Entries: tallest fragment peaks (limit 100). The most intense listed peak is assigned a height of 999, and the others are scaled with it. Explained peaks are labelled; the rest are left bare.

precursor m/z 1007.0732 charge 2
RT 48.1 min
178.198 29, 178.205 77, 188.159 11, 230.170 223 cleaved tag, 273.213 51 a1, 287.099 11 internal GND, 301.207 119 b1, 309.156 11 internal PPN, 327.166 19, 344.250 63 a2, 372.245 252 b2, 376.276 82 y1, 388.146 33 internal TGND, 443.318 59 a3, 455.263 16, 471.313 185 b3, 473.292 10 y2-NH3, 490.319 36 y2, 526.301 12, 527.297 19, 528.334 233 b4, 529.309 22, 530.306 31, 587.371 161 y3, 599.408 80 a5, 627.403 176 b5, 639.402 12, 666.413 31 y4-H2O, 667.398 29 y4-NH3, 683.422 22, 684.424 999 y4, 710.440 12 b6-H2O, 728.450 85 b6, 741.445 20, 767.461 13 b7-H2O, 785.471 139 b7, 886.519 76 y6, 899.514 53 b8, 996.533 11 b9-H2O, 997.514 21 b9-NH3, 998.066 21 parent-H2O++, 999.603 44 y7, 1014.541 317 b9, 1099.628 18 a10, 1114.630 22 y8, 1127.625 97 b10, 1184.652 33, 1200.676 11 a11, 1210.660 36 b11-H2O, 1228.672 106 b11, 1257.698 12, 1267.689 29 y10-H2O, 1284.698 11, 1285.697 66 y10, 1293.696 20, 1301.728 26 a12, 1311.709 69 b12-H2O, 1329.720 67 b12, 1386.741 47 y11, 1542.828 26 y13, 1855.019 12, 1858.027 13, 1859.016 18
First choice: [TMT6plex]-AAVGVTGNDITTPPNK[TMT6plex] (confident, 99%)
Modified residues: a TMT 6/10/11-plex tag on the N-terminus and a TMT 6/10/11-plex tag on K16
Chemical formula: C82[13C]8H151N21[15N]2O28
Monoisotopic mass: 2012.1308 Da
Error: +0.5 ppm
Matched intensity: 91%
Bonds covered: 15 of 15
Protein's organism: Mus musculus
Residues whose order the peaks leave open: none

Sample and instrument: Sample species: Mus musculus. Conditions of this sample: run type: fraction series; material: liver; genotype: Hlcs floxed; time: 24 h fasted; tmt mix: eGFP-injected control and iCre-injected Hlcs liver knockout; fraction: 3. Proteins were proteolysed with trypsin. Acquisition: HCD on Orbitrap Fusion Lumos.